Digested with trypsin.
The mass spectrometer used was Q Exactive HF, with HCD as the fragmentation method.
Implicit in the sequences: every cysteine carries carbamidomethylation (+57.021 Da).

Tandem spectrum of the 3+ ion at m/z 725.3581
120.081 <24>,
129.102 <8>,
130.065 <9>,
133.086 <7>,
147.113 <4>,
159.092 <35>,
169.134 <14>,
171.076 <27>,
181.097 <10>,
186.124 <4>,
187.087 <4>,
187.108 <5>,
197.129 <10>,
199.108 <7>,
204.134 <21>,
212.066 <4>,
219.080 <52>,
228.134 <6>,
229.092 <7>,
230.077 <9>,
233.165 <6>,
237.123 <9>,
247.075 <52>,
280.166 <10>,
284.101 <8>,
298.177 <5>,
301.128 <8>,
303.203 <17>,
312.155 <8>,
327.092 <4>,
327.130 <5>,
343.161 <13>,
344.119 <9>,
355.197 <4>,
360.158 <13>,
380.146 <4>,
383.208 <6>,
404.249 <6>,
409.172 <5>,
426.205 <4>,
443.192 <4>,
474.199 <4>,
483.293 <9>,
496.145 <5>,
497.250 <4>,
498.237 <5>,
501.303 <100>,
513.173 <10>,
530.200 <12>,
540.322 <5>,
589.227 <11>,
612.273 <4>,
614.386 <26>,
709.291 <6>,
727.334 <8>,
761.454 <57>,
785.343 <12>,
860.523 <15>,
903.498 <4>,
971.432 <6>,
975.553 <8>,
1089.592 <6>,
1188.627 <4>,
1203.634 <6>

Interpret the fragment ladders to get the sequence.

The precursor at m/z 725.3581, charge 3+, has a neutral mass of 2173.052 Da.

y series | from C-terminus | start H2O + H+ (19.018):
y1 147.113: +128.095 = K
y2 204.134: +57.021 = G
y3 303.203: +99.069 = V
y4 404.249: +101.046 = T
y5 501.303: +97.054 = P
y6 614.386: +113.083 = L/I
y7 761.454: +147.068 = F
y8 860.523: +99.069 = V
y9 975.553: +115.030 = D
y10 1089.592: +114.039 = N
y11 1203.634: +114.042 = N
Delta mass, final y ion to intact peptide (MH+): 970.43 = a stretch that the mass alone does not identify

Here is the b series, read from the N-terminus and starting from a proton (1.007):
b2 247.075: +246.068 = possibly D + M
b3 360.158: +113.083 = L/I
b4 474.199: +114.041 = N
b5 589.227: +115.028 = D
b7 785.343: +196.116 = possibly P + V
b8 971.432: +186.089 = W

The steps fix (246.068 Da)LND(196.116 Da)WNNDVFLPTVGK, where a mass stands for residues that they leave open. L = Leu or Ile.

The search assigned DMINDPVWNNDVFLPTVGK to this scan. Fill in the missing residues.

246.068: DM, 246.067 by calculation
196.116: PV, 196.121 by calculation
Calculated mass 2173.051 Da; observed 2173.052 Da.

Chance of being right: 99%
Annotated peaks:
y1	147.113
y2	204.134
y3	303.203
y4	404.249
y5	501.303
y6	614.386
y7	761.454
y8	860.523
y9	975.553
y10	1089.592
y11	1203.634
b2	247.075
b3	360.158
b4	474.199
b5	589.227
b7	785.343
b8	971.432
y1-H2O	129.102
y2-H2O	186.124
y2-NH3	187.108
y5-H2O	483.293
a2	219.080
int(PV-CO)	169.134
int(PT-H2O)	181.097
int(PV)	197.129
int(PT)	199.108
int(IN)	228.134
int(NN)	229.092
int(ND)	230.077
int(PTV-H2O)	280.166
int(PTV)	298.177
int(WN)	301.128
int(DPV)	312.155
int(NDP)	327.130
int(IND)	343.161
int(NND)	344.119
int(PTVG)	355.197
int(PVW)	383.208
int(PVWN)	497.250
int(DPVW)	498.237
int(WNND)	530.200
imm. F	120.081
imm. W	159.092